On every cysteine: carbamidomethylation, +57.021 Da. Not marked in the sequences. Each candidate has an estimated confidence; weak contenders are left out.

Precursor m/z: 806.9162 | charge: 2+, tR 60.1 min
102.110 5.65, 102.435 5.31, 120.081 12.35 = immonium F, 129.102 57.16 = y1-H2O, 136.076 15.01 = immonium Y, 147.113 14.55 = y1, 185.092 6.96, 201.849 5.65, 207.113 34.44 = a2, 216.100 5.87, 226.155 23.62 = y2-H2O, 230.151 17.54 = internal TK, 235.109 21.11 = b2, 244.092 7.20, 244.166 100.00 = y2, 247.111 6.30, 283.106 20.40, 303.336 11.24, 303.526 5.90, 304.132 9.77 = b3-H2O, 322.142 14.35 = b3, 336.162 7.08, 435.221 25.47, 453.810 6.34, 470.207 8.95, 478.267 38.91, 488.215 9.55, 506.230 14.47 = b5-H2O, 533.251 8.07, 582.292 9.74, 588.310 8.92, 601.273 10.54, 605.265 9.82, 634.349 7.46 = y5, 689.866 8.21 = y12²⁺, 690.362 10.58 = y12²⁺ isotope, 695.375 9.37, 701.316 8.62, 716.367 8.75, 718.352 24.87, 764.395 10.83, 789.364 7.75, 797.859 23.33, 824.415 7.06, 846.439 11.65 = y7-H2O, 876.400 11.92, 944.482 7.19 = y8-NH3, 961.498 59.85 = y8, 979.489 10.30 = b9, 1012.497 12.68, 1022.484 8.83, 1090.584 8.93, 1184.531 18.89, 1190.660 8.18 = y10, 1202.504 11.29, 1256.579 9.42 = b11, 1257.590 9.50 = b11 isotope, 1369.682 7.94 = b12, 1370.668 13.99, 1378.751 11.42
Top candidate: SFSTTKPTEYNLPK - confident, 99%
Modified residues: none; Formula: C73H113N17O24; Calculated monoisotopic mass: 1611.8144 Da; Matched intensity: 53%; Cleavages seen: 8 of 13; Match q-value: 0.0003; Measured neutral mass: 1611.818 Da; Order taken from the database: S1-F2, T5-K6, P7-E9, Y10-N11

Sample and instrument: Cleavage enzyme: trypsin. Fragment ions were generated by HCD.